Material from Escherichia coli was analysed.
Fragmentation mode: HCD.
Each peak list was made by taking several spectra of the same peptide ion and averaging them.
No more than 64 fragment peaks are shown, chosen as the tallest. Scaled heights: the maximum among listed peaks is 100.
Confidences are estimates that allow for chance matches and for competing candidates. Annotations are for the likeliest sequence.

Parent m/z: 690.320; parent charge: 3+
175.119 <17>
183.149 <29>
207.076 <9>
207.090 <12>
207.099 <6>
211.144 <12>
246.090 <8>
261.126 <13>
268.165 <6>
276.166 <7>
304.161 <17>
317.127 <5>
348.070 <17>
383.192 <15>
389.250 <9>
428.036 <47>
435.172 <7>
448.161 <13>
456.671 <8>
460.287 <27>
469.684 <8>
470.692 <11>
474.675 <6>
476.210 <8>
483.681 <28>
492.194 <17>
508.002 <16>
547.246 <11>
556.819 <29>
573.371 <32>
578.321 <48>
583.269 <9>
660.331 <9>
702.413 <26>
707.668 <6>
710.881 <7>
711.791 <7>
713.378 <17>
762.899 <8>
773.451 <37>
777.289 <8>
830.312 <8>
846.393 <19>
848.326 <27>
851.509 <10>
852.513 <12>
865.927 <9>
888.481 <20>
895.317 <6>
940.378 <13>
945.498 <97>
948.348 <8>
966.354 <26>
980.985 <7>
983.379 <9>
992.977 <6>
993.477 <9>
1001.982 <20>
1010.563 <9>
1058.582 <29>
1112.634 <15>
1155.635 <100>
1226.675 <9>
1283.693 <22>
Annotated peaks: y_1 at 175.119, internal-PL-CO at 183.149, internal-PL at 211.144, internal-PLG at 268.165, y_2 at 276.166, internal-PLGD at 383.192, y_3 at 389.250, y_4 at 460.287, y_5 at 573.371, y_11^2 at 578.321, internal-PLGDAE at 583.269, y_6 at 702.413, y_14^2 at 710.881, y_7 at 773.451, y_8 at 888.481, y_9 at 945.498, y_10 at 1058.582, y_11 at 1155.635, y_12 at 1226.675, y_13 at 1283.693
Top hit: AGTH[Phospho]DSHGAPLGDAEIALTR
Certainty: confident
Alternatives: none in contention
Elemental formula: C83H134N27O33P
Calculated monoisotopic mass: 2067.9375 Da
Backbone bonds with an ion: 14 of 19
Protein: Transketolase 1 (tktA, P27302)
Residues: 255-274
Order not fixed by the main ion series: A1-S6